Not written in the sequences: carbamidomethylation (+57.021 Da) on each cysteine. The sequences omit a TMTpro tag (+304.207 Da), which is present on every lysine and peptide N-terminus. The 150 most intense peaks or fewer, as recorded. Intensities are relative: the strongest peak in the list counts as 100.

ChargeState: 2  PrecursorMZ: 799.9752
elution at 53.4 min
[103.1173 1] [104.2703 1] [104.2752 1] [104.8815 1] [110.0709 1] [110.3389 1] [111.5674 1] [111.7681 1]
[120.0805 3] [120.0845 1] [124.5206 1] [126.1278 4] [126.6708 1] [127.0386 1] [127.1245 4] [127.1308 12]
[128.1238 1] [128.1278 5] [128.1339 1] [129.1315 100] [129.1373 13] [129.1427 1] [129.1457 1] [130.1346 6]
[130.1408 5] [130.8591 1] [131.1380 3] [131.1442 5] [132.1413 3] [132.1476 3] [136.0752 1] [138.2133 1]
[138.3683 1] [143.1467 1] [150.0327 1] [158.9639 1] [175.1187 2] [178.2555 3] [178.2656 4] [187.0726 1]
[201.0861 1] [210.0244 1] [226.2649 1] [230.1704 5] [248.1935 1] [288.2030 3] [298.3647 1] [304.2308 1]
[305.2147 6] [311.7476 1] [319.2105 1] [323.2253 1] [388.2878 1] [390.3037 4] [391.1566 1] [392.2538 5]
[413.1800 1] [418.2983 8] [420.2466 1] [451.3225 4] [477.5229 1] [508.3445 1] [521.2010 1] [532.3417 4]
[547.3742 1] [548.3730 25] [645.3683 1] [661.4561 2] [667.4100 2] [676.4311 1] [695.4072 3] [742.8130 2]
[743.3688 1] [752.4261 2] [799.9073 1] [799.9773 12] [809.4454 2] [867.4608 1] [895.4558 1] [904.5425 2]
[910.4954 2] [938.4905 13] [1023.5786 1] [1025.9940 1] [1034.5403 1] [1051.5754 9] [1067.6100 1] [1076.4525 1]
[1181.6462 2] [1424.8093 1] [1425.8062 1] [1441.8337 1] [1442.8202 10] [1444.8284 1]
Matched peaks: y1 451.3225, y2 548.3730, y3 661.4561, y6 904.5425, y7 1067.6100, y8 1181.6462, b1 418.2983, b2 532.3417, b3 695.4072, b4 752.4261, b5 809.4454, b6 938.4905, b7 1051.5754, b7-NH3 1034.5403, a1 390.3037, a3 667.4100, a6 910.4954, a7 1023.5786, parent(2+) 799.9773, GE internal 187.0726, Imm-Y 136.0752, cleaved tag 305.2147, reporter ion 126.1278, reporter ion 127.1245, reporter ion 127.1308, reporter ion 128.1238, reporter ion 128.1278, reporter ion 128.1339, reporter ion 129.1315, reporter ion 129.1373, reporter ion 129.1427, reporter ion 129.1457, reporter ion 130.1346, reporter ion 130.1408, reporter ion 131.1380, reporter ion 131.1442, reporter ion 132.1413, reporter ion 132.1476
Assignment: INYGGEIPK (confidence 99%)
Molecular formula: C61[13C]14H121N13[15N]4O20 | Calculated monoisotopic mass: 1597.9325 Da | Bonds covered: 8 of 8 | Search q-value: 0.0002 | Species: Mus musculus | Residues whose order the peaks leave open: none

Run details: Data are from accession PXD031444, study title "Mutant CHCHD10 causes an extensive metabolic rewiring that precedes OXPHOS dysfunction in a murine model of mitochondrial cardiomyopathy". Organism: Mus musculus. Experimental condition: material: heart. The enzyme used for digestion was trypsin. The peptide ions were fragmented by HCD; the mass spectrometer was Orbitrap Fusion Lumos.